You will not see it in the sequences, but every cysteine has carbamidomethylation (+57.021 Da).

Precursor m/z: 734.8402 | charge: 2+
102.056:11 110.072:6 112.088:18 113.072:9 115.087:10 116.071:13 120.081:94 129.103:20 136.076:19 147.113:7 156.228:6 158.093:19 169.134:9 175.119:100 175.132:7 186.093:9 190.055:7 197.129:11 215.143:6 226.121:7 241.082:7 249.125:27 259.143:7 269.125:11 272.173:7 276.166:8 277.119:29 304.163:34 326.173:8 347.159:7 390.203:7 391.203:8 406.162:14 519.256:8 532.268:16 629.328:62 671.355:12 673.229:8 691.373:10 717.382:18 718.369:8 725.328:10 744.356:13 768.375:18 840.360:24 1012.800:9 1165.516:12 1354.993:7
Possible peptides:
1. FEEYRDPVEER, probability 99%
Theoretical neutral mass: 1467.6630 Da | Cleavages seen: 6 of 10 | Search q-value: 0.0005 | Protein's organism: Chlamydomonas reinhardtii | Observed mass: 1467.666 Da | Order not fixed by the main ion series: F1-E2, Y4-R5, P7-E9
Ions assigned: 102.056 immonium E; 112.088 immonium R-17; 120.081 immonium F; 136.076 immonium Y; 158.093 y1-17; 169.134 internal-PV-28; 175.119 y1; 197.129 internal-PV; 249.125 a2; 277.119 b2; 304.163 y2; 326.173 internal-PVE; 406.162 b3; 629.328 y5; 725.328 b5; 744.356 y6; 840.360 b6; 1165.516 b9

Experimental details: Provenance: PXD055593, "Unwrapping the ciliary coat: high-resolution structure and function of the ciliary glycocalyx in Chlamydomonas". The sample material stems from Chlamydomonas reinhardtii. Digestion enzyme: trypsin. Precursors were fragmented using HCD; instrument: Q Exactive HF.